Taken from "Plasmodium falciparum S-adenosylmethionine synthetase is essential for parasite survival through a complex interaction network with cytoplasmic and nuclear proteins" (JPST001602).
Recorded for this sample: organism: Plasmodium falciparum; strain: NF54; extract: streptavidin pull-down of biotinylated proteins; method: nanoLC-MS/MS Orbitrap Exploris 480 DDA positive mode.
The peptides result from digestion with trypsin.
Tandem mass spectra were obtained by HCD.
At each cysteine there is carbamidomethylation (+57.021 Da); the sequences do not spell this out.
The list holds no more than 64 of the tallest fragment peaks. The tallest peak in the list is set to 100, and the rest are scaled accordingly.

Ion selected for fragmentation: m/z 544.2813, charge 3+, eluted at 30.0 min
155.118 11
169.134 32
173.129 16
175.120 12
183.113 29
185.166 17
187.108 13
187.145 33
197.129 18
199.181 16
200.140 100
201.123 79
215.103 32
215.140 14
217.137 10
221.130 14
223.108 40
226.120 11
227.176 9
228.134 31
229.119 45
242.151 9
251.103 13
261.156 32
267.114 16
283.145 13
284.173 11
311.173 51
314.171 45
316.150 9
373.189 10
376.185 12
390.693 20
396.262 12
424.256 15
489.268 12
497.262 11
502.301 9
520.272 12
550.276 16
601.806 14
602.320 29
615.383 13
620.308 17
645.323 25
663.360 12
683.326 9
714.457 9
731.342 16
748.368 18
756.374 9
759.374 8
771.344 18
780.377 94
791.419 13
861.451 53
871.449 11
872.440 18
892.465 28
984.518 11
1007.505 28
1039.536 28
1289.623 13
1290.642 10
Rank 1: IDISYFTQLHEHK [near certain]
Mods: none; Precursor error: +4.3 ppm; Backbone bonds with an ion: 10 of 12; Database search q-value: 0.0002; Order not shown by the fragments: H10-E11, H12-K13
Fragment annotation:
m/z 201.12: a2
m/z 229.12: b2
m/z 284.17: y2
m/z 316.15: int. DIS
m/z 520.27: y8(2+)
m/z 550.28: y4
m/z 601.81: y9(2+)
m/z 645.32: y10(2+)
m/z 663.36: y5
m/z 759.37: y12(2+)
m/z 791.42: y6
m/z 892.47: y7
m/z 1039.54: y8
m/z 1289.62: y10